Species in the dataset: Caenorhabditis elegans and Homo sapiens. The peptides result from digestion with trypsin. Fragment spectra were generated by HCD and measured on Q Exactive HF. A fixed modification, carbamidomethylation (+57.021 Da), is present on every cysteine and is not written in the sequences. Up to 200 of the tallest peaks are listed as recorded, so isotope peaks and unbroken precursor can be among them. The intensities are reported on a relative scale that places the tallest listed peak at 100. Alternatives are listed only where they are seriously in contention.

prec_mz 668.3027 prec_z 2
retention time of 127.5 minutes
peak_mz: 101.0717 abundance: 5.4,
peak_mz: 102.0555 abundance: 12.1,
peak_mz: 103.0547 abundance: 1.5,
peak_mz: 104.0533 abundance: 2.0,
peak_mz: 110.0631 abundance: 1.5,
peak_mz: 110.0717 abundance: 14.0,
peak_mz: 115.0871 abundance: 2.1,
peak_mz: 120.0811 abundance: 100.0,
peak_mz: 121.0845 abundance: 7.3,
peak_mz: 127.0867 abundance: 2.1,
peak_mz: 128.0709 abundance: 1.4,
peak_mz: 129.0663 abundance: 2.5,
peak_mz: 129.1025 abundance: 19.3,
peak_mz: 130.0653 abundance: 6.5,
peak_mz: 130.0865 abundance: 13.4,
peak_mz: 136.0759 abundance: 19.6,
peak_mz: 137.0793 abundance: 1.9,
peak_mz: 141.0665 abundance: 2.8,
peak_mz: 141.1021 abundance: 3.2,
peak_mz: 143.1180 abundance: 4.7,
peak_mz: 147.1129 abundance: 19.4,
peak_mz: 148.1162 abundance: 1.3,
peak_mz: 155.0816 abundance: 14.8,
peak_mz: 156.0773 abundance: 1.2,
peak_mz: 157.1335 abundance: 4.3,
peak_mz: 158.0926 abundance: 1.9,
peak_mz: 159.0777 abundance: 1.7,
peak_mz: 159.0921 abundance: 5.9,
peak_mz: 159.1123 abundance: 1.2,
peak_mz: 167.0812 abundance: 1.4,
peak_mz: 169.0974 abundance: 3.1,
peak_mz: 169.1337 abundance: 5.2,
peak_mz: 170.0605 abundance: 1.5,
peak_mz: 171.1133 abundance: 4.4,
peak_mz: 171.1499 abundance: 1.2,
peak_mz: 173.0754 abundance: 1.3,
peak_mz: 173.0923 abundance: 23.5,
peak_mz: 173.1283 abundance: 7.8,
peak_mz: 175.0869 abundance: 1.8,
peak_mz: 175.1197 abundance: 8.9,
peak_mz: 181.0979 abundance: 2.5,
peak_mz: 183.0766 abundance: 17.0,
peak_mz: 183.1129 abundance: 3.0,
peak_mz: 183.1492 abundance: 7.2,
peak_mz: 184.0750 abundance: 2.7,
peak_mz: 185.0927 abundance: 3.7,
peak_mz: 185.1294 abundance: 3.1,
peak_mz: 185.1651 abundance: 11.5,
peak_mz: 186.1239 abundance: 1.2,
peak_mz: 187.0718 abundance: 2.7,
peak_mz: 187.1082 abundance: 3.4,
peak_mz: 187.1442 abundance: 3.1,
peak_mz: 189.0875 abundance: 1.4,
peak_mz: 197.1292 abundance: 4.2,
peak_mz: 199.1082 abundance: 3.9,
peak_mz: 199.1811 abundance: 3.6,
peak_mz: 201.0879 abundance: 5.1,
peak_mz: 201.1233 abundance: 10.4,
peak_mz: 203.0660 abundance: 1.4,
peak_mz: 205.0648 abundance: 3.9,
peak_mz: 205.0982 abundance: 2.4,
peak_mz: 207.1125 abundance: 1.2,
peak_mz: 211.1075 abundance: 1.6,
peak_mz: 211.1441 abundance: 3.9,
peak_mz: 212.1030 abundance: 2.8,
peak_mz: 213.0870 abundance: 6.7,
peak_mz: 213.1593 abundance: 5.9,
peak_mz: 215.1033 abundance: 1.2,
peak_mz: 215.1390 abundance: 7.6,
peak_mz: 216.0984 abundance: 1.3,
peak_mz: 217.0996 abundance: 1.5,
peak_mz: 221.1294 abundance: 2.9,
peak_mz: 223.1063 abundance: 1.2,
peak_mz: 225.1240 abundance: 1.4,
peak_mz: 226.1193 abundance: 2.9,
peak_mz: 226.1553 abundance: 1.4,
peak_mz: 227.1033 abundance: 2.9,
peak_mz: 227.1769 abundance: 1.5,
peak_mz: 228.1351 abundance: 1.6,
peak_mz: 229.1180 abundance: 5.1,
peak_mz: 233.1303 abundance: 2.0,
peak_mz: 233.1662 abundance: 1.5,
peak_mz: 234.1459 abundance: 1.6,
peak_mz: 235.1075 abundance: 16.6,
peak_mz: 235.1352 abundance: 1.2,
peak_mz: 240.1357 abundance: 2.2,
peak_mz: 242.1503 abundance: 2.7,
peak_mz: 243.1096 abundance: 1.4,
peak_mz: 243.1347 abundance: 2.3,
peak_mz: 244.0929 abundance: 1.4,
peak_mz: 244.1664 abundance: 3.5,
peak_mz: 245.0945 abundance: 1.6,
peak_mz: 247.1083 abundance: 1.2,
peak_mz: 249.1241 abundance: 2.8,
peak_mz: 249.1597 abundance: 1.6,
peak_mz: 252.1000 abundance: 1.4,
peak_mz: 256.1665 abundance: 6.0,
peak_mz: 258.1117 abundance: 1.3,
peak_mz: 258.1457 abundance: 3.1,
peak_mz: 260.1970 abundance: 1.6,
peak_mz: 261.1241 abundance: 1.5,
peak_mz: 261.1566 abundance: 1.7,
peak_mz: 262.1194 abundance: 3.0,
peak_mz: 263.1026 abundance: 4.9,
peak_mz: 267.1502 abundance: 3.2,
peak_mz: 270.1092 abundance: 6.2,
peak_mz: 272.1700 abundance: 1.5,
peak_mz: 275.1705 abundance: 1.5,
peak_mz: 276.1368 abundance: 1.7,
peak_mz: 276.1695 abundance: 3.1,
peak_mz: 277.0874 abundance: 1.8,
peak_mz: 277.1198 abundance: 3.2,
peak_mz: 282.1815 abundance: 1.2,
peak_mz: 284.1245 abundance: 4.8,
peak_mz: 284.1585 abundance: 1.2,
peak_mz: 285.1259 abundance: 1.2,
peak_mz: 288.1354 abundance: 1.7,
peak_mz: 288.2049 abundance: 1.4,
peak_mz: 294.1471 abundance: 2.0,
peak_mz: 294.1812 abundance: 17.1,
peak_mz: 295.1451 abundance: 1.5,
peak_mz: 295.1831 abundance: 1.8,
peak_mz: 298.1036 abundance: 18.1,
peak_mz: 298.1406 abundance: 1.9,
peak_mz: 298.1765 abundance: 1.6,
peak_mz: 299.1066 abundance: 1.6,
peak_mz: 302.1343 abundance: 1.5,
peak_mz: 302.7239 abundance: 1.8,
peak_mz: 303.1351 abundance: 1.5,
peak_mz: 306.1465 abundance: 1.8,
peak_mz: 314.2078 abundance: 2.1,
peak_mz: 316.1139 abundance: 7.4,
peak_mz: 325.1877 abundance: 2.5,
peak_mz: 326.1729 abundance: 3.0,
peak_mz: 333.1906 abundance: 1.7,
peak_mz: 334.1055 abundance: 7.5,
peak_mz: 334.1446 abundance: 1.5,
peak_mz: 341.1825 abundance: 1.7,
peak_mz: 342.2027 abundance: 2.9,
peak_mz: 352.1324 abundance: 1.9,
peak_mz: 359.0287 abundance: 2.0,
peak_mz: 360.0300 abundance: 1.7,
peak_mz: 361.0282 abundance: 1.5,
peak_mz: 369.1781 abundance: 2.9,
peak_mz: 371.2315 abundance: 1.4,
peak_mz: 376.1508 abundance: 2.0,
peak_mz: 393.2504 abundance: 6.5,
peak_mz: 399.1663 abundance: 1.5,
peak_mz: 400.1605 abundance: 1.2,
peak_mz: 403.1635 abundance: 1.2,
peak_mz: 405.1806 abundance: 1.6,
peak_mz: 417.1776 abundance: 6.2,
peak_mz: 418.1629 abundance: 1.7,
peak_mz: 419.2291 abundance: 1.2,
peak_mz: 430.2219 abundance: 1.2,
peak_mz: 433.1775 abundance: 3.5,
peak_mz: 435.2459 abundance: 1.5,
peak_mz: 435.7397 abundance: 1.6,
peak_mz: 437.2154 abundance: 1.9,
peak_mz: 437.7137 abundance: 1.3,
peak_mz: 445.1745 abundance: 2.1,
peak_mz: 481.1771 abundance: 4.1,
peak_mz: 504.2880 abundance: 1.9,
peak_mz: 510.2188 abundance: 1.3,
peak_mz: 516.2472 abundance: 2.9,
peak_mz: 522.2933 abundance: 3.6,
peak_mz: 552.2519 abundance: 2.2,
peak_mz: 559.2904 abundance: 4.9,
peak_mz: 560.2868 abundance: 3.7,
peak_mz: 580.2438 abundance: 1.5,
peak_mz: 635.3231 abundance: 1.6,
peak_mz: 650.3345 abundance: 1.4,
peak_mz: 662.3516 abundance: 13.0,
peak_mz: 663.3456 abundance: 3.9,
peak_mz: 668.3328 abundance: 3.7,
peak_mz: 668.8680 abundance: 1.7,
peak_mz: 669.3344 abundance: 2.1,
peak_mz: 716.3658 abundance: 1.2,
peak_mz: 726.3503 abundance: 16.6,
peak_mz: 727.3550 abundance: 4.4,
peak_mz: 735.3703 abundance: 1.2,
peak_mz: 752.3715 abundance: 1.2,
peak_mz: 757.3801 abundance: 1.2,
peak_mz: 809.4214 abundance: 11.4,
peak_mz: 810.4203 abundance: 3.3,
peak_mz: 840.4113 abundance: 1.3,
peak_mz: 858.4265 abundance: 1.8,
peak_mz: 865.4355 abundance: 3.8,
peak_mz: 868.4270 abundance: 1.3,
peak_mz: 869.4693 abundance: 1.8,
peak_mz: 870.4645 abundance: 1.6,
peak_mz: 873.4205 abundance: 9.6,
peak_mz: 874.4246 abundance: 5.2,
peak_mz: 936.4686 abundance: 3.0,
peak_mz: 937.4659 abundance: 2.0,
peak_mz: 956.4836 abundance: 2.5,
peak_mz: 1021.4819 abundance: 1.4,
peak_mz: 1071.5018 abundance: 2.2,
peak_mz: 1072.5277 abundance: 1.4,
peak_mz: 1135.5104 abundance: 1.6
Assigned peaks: 120.0811: immonium F; 173.0923: a(2); 147.1129: y(1); 129.1025: y(1)-H2O; 298.1036: b(3)-H2O; 294.1812: y(2); 183.0766: b(2)-H2O; 235.1075: DF-CO internal; 726.3503: y(6); 130.0865: y(1)-NH3; 662.3516: y(6)-CH4SO; 102.0555: a(1); 809.4214: y(7)-CH4SO; 201.1233: EV-CO internal; 873.4205: y(7); 334.1055: GM[Oxidation]E internal; 316.1139: b(3); 121.0845: immonium F iso1; 393.2504: y(3); 874.4246: y(7) iso1; 229.1180: EV internal; 201.0879: b(2); 263.1026: DF internal; 727.3550: y(6) iso1; 481.1771: FGM[Oxidation]E internal; 205.0648: GM[Oxidation] internal; 522.2933: y(4); 433.1775: GM[Oxidation]EV internal; 810.4203: y(7)-CH4SO iso1; 267.1502: FF-CO internal; 276.1695: y(2)-H2O; 187.0718: AD internal; 956.4836: y(8)-CH4SO; 205.0982: FG internal; 445.1745: b(4)-H2O; 104.0533: immonium M; 504.2880: y(4)-H2O; 352.1324: FGM[Oxidation] internal; 437.2154: y(7)++; 295.1831: y(2) iso1; 277.0874: M[Oxidation]E internal; 159.0777: AD-CO internal; 1135.5104: y(9); 211.1075: EV-H2O internal; 299.1066: b(3)-H2O iso1; 295.1451: FF internal; 148.1162: y(1) iso1; 437.7137: y(7)++ iso1
Candidate: EADFFGM[Oxidation]EVFK
Posterior probability: 99%
Modifications: oxidation on M7
Chemical formula: C62H86N12O19S
Precursor mass error: +4.2 ppm
Matched intensity: 50%
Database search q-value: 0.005
Protein match: BTB domain-containing protein (CELE_F46G10.1, Q20476)